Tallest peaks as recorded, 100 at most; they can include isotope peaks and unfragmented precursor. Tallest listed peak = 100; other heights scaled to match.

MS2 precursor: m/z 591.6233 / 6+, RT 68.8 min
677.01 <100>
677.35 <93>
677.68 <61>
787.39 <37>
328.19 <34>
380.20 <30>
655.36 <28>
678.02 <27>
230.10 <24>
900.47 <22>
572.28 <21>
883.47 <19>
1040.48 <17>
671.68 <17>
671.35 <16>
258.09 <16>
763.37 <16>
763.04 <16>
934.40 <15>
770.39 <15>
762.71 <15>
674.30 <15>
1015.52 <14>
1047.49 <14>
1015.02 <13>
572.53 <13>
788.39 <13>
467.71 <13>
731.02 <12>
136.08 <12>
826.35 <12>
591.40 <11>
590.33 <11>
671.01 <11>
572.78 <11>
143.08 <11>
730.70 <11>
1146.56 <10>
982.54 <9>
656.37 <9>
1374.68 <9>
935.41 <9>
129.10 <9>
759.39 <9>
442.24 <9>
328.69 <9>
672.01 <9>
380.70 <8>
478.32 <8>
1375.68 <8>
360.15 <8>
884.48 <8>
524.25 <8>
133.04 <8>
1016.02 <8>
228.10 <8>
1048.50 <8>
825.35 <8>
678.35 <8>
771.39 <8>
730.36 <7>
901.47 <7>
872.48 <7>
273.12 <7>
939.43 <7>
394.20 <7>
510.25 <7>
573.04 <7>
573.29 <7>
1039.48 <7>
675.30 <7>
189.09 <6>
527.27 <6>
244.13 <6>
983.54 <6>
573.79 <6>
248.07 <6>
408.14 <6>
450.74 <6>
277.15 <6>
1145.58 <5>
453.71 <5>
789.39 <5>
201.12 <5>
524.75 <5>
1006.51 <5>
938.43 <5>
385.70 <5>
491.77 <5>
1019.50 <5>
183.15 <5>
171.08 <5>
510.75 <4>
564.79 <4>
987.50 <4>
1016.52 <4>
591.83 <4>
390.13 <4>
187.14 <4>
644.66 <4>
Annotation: 677.01 is y16^3+, 677.35 is y16^3+ isotope, 677.68 is y16^3+ 2nd isotope, 787.39 is b7, 328.19 is y5^2+, 655.36 is y5, 678.02 is y16^3+ 3rd isotope, 230.10 is internal-PC(cam)-CO, 900.47 is b8, 883.47 is y7, 258.09 is internal-PC(cam), 763.37 is y18^3+ 2nd isotope, 763.04 is y18^3+ isotope, 770.39 is y6, 762.71 is y18^3+, 674.30 is b6, 1015.52 is y16^2+ isotope, 1015.02 is y16^2+, 788.39 is b7 isotope, 731.02 is y17^3+ 2nd isotope, 136.08 is immonium Y, 730.70 is y17^3+ isotope, 982.54 is y8, 656.37 is y5 isotope, 129.10 is y1-H2O, 759.39 is a7, 442.24 is y7^2+, 328.69 is y5^2+ isotope, 360.15 is internal-STGN, 884.48 is y7 isotope, 133.04 is immonium C(cam), 1016.02 is y16^2+ 2nd isotope, 771.39 is y6 isotope, 730.36 is y17^3+, 901.47 is b8 isotope, 872.48 is a8, 273.12 is internal-TGN, 394.20 is b7^2+, 675.30 is b6 isotope, 189.09 is internal-ST, 983.54 is y8 isotope, 248.07 is b2, 408.14 is internal-DEY, 450.74 is b8^2+, 277.15 is internal-YL, 1145.58 is b11, 789.39 is b7 2nd isotope, 201.12 is internal-IS, 1006.51 is y16-NH3^2+, 385.70 is y6^2+, 491.77 is y8^2+, 171.08 is internal-ST-H2O, 987.50 is b9, 1016.52 is y16^2+ 3rd isotope, 390.13 is internal-DEY-H2O, 644.66 is y15^3+
Best candidate: SC(cam)VRNGIISTGNPC(cam)PIC(cam)RDEYLVLDHRNTK
How sure: 99%
Modifications: carbamidomethylation on C2, carbamidomethylation on C14 and carbamidomethylation on C17 | Formula: C147H242N48O48S3 | Calculated monoisotopic mass: 3543.7133 Da | Precursor error: -4.8 ppm | Organism: Trichoplusia ni | Order not shown by the fragments: S1-C2, V3-G6, T10-G11, I16-L22, H26-K30

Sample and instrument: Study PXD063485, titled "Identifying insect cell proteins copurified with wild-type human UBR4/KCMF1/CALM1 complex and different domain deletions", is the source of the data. Sampled organism(s): Trichoplusia ni. Sample conditions: strain: High Five cells; material: purified recombinant human UBR4/KCMF1/CALM1 complex with copurified insect proteins; extract: HisTrap affinity and size-exclusion purification. Protein digestion was performed with trypsin. Mass spectrometer: Orbitrap Exploris 480. Fragmentation method: HCD.